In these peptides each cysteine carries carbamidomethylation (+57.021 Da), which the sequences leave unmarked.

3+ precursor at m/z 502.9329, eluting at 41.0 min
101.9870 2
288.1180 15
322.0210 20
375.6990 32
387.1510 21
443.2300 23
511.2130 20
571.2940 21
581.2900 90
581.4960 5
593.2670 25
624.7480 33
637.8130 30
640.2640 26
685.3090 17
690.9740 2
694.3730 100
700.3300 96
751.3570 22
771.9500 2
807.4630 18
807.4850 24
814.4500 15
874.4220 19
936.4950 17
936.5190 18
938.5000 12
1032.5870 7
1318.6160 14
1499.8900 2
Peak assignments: 581.2900 [y_5] | 694.3730 [y_6] | 807.4630 [y_7] | 936.4950 [y_8] | 443.2300 [b_4] | 571.2940 [b_5] | 700.3300 [b_6] | 288.1180 [internal SEA] | 387.1510 [internal EQE]
Possible identities:
- AKNEQELLSEAFK | good
Mods: none
Theoretical neutral mass: 1505.7726 Da
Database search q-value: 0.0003
Protein's organism: Chlamydomonas reinhardtii
Order not fixed by the main ion series: A1-E4, S9-K13

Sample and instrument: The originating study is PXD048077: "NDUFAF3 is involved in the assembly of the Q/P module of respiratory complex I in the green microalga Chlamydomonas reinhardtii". This one is from Chlamydomonas reinhardtii. Purified mitochondria lysed in DDM/Triton buffer; FLAG or Protein G (anti-TYKY) immunoprecipitation; eluates reduced, alkylated, trypsin digested; nanoElute 2 on Aurora C18 column, 70 min gradient, TIMS-TOF Pro 2, DDA. Protease: trypsin. Recorded on Q Exactive.